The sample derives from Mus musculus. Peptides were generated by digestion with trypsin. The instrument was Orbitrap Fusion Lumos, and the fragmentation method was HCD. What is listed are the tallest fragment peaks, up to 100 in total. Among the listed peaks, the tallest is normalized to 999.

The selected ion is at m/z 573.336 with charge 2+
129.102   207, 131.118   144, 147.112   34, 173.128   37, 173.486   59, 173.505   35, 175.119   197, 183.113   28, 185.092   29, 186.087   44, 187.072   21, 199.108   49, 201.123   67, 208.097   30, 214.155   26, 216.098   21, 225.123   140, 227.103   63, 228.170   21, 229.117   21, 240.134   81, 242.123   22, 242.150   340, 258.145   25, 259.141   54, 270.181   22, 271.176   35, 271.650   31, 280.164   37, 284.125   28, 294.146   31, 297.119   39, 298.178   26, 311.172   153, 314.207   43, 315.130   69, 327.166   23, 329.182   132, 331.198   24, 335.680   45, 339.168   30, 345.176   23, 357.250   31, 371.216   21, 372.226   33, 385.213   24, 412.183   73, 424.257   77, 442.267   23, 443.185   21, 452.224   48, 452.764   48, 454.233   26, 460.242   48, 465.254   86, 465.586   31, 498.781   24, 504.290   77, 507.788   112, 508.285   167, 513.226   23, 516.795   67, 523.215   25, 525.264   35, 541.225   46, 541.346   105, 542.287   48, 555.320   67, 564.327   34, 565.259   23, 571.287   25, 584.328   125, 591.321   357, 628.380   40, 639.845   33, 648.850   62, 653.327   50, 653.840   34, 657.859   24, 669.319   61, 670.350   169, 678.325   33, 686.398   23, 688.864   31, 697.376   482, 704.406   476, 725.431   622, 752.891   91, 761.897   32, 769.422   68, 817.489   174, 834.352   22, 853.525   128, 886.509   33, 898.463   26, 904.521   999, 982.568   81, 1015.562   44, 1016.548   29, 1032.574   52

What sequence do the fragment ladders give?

Given a precursor m/z of 573.336 and a charge of 2+, the neutral mass equals 1144.657 Da.

The y ladder begins at 19.018 (water plus a proton) and is read from the C-terminus:
y1 175.119: +156.101 = R
y 504.290: +329.171 = residues not identified by this step
y 591.321: +87.031 = S
y 704.406: +113.085 = L/I
y 817.489: +113.083 = L/I
y 904.521: +87.032 = S
y 1032.574: +128.053 = Q
MH+ exceeds the last y ion by 113.09, corresponding to L/I

b ions in order from the N-terminus, measured from a proton (1.007):
b2 242.150: +241.143 = perhaps L/I + Q (order unknown)
b3 329.182: +87.032 = S
b4 442.267: +113.085 = L/I

Together the steps give LQSLLS[329.171]R, with each open stretch written as its mass. Each L may be isoleucine.

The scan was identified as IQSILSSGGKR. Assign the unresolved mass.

- SGGK: calculated 329.170, observed 329.171
Its calculated mass is 1144.656 Da, and the precursor gives 1144.657.

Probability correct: 0.99
Fragment assignments:
* 173.128 = int. SI-CO
* 175.119 = y1
* 183.113 = int. SI-H2O
* 201.123 = int. SI
* 214.155 = a2
* 216.098 = int. QS
* 225.123 = b2-NH3
* 242.150 = b2
* 311.172 = b3-H2O
* 314.207 = int. SIL
* 329.182 = b3
* 345.176 = int. LSSG
* 424.257 = b4-H2O
* 442.267 = b4
* 452.764 = y9(2+)
* 504.290 = y5
* 507.788 = y10-H2O(2+)
* 508.285 = y10-NH3(2+)
* 516.795 = y10(2+)
* 564.327 = parent-H2O(2+)
* 591.321 = y6
* 686.398 = y7-H2O
* 704.406 = y7
* 817.489 = y8
* 886.509 = y9-H2O
* 904.521 = y9
* 1015.562 = y10-NH3
* 1032.574 = y10